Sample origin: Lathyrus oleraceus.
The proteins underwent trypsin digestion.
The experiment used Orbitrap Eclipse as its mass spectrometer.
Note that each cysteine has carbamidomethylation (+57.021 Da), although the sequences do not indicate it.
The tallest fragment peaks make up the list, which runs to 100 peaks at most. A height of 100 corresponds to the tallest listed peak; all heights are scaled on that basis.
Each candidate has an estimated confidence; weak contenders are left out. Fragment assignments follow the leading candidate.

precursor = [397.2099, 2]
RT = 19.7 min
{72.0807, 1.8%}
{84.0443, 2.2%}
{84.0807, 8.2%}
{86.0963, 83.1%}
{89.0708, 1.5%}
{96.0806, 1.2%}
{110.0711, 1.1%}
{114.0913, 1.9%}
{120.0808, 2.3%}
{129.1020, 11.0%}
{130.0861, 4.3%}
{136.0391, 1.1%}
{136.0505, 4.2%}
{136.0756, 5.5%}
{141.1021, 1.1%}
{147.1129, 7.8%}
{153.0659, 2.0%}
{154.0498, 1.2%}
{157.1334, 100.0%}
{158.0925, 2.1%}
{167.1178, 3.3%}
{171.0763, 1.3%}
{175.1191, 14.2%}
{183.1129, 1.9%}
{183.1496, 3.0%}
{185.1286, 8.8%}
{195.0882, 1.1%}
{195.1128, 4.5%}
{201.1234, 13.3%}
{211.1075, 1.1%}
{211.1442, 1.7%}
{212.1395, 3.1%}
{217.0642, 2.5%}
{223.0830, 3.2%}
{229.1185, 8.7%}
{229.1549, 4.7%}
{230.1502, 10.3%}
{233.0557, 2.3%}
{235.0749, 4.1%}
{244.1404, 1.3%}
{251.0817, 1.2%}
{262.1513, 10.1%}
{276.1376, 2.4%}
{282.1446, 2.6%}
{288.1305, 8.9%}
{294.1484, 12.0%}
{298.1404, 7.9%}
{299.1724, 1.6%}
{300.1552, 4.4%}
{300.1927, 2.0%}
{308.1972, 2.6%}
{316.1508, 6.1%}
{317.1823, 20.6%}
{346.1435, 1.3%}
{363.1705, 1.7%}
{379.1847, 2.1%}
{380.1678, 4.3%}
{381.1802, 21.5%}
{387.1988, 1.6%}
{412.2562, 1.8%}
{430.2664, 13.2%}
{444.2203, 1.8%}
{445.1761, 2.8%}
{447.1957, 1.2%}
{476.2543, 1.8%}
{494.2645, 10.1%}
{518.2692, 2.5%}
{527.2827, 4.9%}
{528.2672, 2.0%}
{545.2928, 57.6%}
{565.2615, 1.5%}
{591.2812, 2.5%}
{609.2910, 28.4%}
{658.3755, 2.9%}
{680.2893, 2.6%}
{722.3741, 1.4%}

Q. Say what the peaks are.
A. 84.0807 is imm. K-NH3 | 86.0963 is imm. L/I | 129.1020 is y1-H2O | 130.0861 is y1-NH3 | 147.1129 is y1 | 157.1334 is a2 | 167.1178 is b2-H2O | 183.1129 is int LS-H2O | 185.1286 is b2 | 201.1234 is int LS | 217.0642 is int SM(+15.99)-H2O | 229.1185 is int ID | 230.1502 is y2-CH4SO | 235.0749 is int SM(+15.99) | 276.1376 is y2-H2O | 282.1446 is b3-H2O | 294.1484 is y2 | 298.1404 is int DLS-H2O | 300.1552 is b3 | 316.1508 is int DLS | 317.1823 is y3-CH4SO | 363.1705 is y3-H2O | 381.1802 is y3 | 430.2664 is y4-CH4SO | 476.2543 is y4-H2O | 494.2645 is y4 | 545.2928 is y5-CH4SO | 591.2812 is y5-H2O | 609.2910 is y5 | 658.3755 is y6-CH4SO | 722.3741 is y6

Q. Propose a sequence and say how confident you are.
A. AIDLSM(+15.99)K
Confidence: 0.99
Alternatives: n/a